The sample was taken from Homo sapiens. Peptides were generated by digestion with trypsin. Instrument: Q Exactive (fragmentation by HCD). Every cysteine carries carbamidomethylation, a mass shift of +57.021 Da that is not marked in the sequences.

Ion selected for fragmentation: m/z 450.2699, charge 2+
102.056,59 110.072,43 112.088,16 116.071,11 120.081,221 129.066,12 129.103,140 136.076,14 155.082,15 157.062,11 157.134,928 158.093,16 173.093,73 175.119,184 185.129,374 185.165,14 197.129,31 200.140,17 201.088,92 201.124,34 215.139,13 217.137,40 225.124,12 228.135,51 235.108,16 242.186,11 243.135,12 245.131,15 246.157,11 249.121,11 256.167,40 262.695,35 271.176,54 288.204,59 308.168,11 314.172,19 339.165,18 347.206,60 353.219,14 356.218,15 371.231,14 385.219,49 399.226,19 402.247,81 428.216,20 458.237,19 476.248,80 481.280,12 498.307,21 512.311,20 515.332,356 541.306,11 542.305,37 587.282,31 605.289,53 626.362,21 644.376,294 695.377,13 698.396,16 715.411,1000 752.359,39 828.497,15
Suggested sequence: ALAELNLR (confidence 0.99)
Modified residues: none
Formula: C39H70N12O12
Calculated monoisotopic mass: 898.5236 Da
Precursor error: +1.8 ppm
Intensity explained: 77%
Organism: Homo sapiens
Neutral mass: 898.525 Da
Cleavage: one end was not made by the enzyme
Peak labels: 175.119: y1; 288.204: y2; 402.247: y3; 515.332: y4; 644.376: y5; 715.411: y6; 828.497: y7; 185.129: b2; 256.167: b3; 158.093: y1-NH3; 271.176: y2-NH3; 385.219: y3-NH3; 498.307: y4-NH3; 626.362: y5-H2O; 157.134: a2; 173.093: int AE-CO; 200.140: int LN-CO; 201.088: int AE; 215.139: int EL-CO; 225.124: int EL-H2O; 228.135: int LN; 243.135: int EL; 314.172: int LAE; 428.216: int AELN; 102.056: immonium E; 112.088: immonium R-NH3